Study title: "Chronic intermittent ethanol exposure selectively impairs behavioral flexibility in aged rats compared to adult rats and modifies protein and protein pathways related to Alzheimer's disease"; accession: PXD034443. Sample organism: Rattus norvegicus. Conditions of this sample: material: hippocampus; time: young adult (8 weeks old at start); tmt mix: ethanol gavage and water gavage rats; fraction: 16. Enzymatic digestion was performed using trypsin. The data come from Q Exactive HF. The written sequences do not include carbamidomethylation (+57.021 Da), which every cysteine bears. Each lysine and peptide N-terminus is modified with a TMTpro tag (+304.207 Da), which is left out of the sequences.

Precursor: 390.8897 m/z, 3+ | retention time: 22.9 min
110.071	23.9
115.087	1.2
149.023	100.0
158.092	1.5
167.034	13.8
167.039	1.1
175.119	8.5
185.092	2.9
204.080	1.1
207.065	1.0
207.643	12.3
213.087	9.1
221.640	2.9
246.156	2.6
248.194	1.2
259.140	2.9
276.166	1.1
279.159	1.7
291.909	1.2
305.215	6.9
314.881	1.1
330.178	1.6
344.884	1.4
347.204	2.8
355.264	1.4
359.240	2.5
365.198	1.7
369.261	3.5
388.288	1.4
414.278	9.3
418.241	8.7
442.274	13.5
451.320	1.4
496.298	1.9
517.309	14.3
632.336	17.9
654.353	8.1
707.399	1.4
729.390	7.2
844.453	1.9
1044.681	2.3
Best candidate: HPDVAATR [confident]
PTMs: only the fixed ones
Calculated mass: 1169.6478 Da
Error: -0.4 ppm
Matched intensity: 48%
Bonds covered: 7 of 7
Neutral mass: 1169.647 Da
Order not fixed by the main ion series: none
Fragment ions:
110.071	23.9 [H immonium]
115.087	1.2 [unassigned]
149.023	100.0 [unassigned]
158.092	1.5 [y1-NH3]
167.034	13.8 [unassigned]
167.039	1.1 [unassigned]
175.119	8.5 [y1]
185.092	2.9 [internal PD-CO]
204.080	1.1 [unassigned]
207.065	1.0 [unassigned]
207.643	12.3 [unassigned]
213.087	9.1 [internal PD]
221.640	2.9 [b1++]
246.156	2.6 [unassigned]
248.194	1.2 [unassigned]
259.140	2.9 [y2-NH3]
276.166	1.1 [y2]
279.159	1.7 [unassigned]
291.909	1.2 [unassigned]
305.215	6.9 [whole tag]
314.881	1.1 [unassigned]
330.178	1.6 [y3-NH3]
344.884	1.4 [unassigned]
347.204	2.8 [y3]
355.264	1.4 [unassigned]
359.240	2.5 [unassigned]
365.198	1.7 [y7++]
369.261	3.5 [unassigned]
388.288	1.4 [unassigned]
414.278	9.3 [a1]
418.241	8.7 [y4]
442.274	13.5 [b1]
451.320	1.4 [unassigned]
496.298	1.9 [unassigned]
517.309	14.3 [y5]
632.336	17.9 [y6]
654.353	8.1 [b3]
707.399	1.4 [unassigned]
729.390	7.2 [y7]
844.453	1.9 [unassigned]
1044.681	2.3 [unassigned]